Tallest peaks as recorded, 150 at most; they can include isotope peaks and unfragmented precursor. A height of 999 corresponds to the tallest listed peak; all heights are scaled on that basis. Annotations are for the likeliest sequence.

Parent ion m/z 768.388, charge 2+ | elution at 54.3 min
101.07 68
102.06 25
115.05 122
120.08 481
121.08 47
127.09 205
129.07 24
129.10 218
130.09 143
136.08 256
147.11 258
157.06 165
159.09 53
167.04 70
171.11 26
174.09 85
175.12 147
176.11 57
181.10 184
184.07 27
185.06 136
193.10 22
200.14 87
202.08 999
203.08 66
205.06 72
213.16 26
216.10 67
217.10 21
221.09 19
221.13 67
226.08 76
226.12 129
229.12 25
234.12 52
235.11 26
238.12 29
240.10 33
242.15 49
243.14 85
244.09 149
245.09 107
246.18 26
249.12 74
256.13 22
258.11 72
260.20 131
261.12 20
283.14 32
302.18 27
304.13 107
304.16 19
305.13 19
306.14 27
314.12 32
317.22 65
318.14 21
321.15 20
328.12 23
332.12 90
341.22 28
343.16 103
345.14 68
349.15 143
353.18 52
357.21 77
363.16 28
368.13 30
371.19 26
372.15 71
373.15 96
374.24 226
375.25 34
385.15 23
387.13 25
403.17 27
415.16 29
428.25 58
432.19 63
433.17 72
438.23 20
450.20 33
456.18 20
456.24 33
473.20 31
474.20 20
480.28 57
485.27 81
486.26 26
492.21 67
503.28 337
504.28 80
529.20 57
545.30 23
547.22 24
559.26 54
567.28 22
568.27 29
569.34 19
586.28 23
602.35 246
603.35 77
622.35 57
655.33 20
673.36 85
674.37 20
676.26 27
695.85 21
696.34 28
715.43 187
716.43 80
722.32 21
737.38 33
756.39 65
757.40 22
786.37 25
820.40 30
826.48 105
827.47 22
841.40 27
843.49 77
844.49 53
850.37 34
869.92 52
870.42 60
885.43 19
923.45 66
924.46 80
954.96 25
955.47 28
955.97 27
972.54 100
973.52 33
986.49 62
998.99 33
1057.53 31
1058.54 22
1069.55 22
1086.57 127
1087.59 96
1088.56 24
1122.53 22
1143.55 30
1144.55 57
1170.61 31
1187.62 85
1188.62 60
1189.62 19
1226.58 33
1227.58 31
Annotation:
mz,ion
202.08,b2
120.08,immonium F
503.28,y4
147.11,y1
602.35,y5
374.24,y3
129.10,y1-H2O
715.43,y6
244.09,int(NE)
130.09,y1-NH3
349.15,b3
185.06,b2-NH3
260.20,y2
1086.57,y9
343.16,int(VEN)
972.54,y8
332.12,b3-NH3
174.09,a2
1187.62,y10
485.27,y4-H2O
504.28,y4 iso1
716.43,y6 iso1
603.35,y5 iso1
843.49,y7
357.21,y3-NH3
226.08,int(NE-H2O)
249.12,int(FT)
433.17,b4-NH3
258.11,int(EQ)
372.15,int(NEQ)
101.07,immonium Q
492.21,int(FTNE)
216.10,int(TN)
221.13,int(FT-CO)
203.08,b2 iso1
432.19,b4-H2O
1188.62,y10 iso1
844.49,y7 iso1
353.18,int(EQL-H2O)
242.15,int(QL)
121.08,immonium F iso1
375.25,y3 iso1
240.10,int(EQ-H2O)
450.20,b4
456.24,int(LVEN)
1170.61,y10-NH3
473.20,int(TNEQ)
363.16,int(NFT)
341.22,int(QLV)
184.07,b2-H2O
676.26,b6-NH3
213.16,int(LV)
486.26,y4-NH3
371.19,int(EQL)
102.06,immonium E
229.12,int(VE)
547.22,b5-NH3
1069.55,y9-NH3
217.10,int(TN) iso1
321.15,a3
474.20,int(TNEQ) iso1
1189.62,y10 iso2
Candidate: SNFTNEQLVENLK 0.99
PTMs: none | Elemental formula: C66H106N18O24 | Calculated monoisotopic mass: 1534.7627 Da | Intensity explained: 58% | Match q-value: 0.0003 | Taxon: Phaeodactylum tricornutum | Precursor neutral mass: 1534.761 Da | Residues the ladder does not order: S1-N2

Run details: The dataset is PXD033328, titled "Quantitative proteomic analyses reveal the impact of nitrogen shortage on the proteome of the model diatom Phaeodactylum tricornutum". The sample under study is from Phaeodactylum tricornutum. Sample conditions: strain: Pt1 CCMP2561; material: cells; time: 7 days. The protease used was trypsin. Instrument and fragmentation method: Q Exactive HF, HCD.